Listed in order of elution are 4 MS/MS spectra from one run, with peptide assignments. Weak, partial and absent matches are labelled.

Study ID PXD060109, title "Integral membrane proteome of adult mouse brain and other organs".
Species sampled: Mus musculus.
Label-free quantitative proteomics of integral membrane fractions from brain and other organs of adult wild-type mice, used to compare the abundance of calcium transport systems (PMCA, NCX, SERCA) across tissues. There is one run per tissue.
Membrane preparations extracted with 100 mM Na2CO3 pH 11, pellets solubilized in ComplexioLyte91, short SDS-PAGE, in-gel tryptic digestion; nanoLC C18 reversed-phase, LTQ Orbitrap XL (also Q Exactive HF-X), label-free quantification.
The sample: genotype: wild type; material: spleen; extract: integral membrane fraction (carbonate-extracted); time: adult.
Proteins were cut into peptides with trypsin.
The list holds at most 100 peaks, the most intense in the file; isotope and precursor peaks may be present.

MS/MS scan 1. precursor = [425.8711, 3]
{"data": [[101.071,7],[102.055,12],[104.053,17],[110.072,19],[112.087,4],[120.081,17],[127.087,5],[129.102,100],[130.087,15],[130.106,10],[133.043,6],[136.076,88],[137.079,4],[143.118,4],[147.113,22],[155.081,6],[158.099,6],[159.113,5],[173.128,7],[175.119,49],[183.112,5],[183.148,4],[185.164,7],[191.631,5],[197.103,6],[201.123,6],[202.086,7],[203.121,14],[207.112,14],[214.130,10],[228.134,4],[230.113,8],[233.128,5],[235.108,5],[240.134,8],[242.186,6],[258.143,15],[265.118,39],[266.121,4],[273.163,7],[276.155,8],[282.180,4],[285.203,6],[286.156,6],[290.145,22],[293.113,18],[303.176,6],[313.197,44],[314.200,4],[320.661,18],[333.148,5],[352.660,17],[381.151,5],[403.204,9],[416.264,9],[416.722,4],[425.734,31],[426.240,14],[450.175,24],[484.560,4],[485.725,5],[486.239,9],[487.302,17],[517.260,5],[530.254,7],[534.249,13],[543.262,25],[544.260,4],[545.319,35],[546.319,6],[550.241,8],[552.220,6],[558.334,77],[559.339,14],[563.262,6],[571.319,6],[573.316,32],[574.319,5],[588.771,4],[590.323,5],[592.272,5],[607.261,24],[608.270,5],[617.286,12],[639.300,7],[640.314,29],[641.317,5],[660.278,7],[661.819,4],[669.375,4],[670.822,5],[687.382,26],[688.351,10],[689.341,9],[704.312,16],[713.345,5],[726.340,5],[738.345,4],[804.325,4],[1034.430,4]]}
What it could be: {"LKTEGSD[-18.0106]LC[+57.0215]DR": "less likely, 35%"}
Ion assignments: 102.055 (immonium E); 112.087 (immonium R-17); 133.043 (immonium C(cam)); 175.119 (y1); 242.186 (b2); 290.145 (y2); 450.175 (y3); 563.262 (y4); 660.278 (y5); 713.345 (b7); 804.325 (y7); 1034.430 (y9)

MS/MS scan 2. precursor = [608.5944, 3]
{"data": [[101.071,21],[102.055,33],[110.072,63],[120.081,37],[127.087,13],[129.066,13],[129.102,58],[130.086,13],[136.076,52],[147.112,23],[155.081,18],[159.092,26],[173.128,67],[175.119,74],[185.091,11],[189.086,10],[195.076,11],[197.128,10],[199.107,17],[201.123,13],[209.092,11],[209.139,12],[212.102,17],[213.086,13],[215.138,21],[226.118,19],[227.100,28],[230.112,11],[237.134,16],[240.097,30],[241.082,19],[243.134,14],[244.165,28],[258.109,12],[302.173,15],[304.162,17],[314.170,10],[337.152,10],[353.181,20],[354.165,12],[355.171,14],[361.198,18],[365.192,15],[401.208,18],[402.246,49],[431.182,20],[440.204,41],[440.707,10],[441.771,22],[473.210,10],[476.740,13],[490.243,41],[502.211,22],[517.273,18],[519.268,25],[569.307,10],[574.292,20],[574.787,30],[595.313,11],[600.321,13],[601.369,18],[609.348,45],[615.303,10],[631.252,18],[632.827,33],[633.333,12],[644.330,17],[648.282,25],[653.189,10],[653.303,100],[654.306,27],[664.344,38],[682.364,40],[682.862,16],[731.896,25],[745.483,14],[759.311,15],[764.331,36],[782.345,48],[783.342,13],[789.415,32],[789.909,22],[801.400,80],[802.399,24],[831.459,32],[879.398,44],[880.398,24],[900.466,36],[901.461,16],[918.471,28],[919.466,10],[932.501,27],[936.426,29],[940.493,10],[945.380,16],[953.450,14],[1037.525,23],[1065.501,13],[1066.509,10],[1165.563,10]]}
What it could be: {"SPWMEQEGPEYWER": "more likely than not, 80%", "APWM[+15.9949]EQEGPEYWER": "less likely, 5%"}
Another sequence also explains some of the peaks.
Ion assignments, assuming the first: 101.071 (immonium Q); 102.055 (immonium E); 136.076 (immonium Y); 159.092 (immonium W); 175.119 (y1); 185.091 (b2); 304.162 (y2); 440.204 (y6^2+); 440.707 (y6^2+ iso1); 473.210 (y3-17); 490.243 (y3); 502.211 (b4); 631.252 (b5); 653.303 (y4); 654.306 (y4 iso1); 759.311 (b6); 764.331 (y5-18); 782.345 (y5); 783.342 (y5 iso1); 879.398 (y6); 880.398 (y6 iso1); 936.426 (y7); 945.380 (b8)

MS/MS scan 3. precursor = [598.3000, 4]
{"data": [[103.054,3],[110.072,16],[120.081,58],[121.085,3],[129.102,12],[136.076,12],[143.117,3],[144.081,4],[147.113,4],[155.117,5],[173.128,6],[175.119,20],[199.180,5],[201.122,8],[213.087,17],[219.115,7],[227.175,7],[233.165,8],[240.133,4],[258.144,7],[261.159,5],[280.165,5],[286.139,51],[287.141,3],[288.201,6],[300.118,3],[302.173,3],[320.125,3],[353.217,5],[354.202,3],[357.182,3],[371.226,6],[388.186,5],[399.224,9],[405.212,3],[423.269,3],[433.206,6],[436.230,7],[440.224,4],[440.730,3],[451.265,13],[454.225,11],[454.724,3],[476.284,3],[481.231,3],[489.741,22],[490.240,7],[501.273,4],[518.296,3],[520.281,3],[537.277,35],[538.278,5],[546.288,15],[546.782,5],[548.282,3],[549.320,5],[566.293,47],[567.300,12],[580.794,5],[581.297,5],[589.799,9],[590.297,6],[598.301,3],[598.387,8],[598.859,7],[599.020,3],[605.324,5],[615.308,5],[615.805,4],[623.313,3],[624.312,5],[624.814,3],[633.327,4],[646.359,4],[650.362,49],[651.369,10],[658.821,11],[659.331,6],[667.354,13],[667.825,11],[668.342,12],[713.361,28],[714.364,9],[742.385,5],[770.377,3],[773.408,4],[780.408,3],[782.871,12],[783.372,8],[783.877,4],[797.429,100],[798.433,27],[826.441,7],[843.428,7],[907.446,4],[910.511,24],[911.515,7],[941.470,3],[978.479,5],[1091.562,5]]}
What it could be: {"SLLHGDFHALSSSPDLFS[+27.9949]YIR": "highly likely, 90%"}
Elemental formula: C109H160N28O33 | Error: +0.3 ppm | Source protein: Amino acid transporter heavy chain SLC3A2 (Slc3a2, P10852) | Residues: 428-448 | Organism: Mus musculus
Ion assignments: 110.072 (immonium H); 120.081 (immonium F); 121.085 (immonium F iso1); 136.076 (immonium Y); 173.128 (a2); 175.119 (y1); 199.180 (internal-LL-28); 201.122 (b2); 213.087 (internal-PD); 227.175 (internal-LL); 233.165 (internal-LF-28); 261.159 (internal-LF); 288.201 (y2); 300.118 (internal-SPD); 320.125 (internal-GDF); 357.182 (y5^2+); 405.212 (y6-17^2+); 423.269 (a4); 451.265 (b4); 454.225 (b8^2+); 454.724 (b8^2+ iso1); 489.741 (b9^2+); 490.240 (b9^2+ iso1); 537.277 (b10-18^2+); 546.288 (b10^2+); 548.282 (y4-18); 566.293 (y4); 567.300 (y4 iso1); 580.794 (b11-18^2+); 581.297 (b11-18^2+ iso1); 589.799 (b11^2+); 590.297 (b11^2+ iso1); 598.301 (prec^4+); 623.313 (b6); 624.312 (b12-18^2+); 624.814 (b12-18^2+ iso1); 667.825 (b13-18^2+); 713.361 (y5); 714.364 (y5 iso1); 742.385 (a7); 770.377 (b7); 782.871 (b15^2+); 783.372 (b15^2+ iso1); 783.877 (b15^2+ iso2); 826.441 (y6); 907.446 (b8); 941.470 (y7); 978.479 (b9); 1091.562 (b10)

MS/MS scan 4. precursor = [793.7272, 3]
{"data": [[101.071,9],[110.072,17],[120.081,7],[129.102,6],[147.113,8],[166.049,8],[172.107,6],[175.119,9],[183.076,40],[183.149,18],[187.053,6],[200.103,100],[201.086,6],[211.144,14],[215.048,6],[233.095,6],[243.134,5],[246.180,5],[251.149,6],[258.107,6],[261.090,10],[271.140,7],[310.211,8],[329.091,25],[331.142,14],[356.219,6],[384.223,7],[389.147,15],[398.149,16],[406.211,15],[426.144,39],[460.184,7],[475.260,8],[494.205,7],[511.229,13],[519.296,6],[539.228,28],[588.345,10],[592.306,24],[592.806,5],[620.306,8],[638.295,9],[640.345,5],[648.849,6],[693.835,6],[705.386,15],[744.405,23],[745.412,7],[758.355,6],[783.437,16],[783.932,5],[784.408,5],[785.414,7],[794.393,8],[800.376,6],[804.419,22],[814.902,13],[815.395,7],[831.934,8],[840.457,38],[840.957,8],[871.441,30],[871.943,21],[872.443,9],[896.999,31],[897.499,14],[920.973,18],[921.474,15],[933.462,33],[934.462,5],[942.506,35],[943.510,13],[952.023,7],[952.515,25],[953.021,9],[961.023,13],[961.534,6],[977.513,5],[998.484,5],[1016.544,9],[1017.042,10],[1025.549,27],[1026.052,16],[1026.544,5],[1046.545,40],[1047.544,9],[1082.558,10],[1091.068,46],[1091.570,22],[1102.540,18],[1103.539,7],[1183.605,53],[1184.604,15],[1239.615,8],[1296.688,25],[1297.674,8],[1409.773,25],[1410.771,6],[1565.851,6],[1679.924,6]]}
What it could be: {"C[+39.9949]ANPLVLLEFHC[+57.0215]PTPQIC[+57.0215]VK": "more likely than not, 75%"}
Ion assignments: 101.071 (immonium Q); 110.072 (immonium H); 120.081 (immonium F); 129.102 (y1-18); 147.113 (y1); 187.053 (a2); 215.048 (b2); 246.180 (y2); 310.211 (internal-PLV); 329.091 (b3); 356.219 (internal-LLE); 398.149 (a4); 406.211 (y3); 426.144 (b4); 511.229 (a5); 519.296 (y4); 539.228 (b5); 620.306 (y10^2+); 638.295 (b6); 693.835 (y11^2+); 744.405 (y6); 745.412 (y6 iso1); 758.355 (y12^2+); 814.902 (y13^2+); 871.441 (y14^2+); 871.943 (y14^2+ iso1); 872.443 (y14^2+ iso2); 920.973 (y15^2+); 921.474 (y15^2+ iso1); 942.506 (y8); 943.510 (y8 iso1); 977.513 (y16^2+); 1102.540 (y9); 1103.539 (y9 iso1)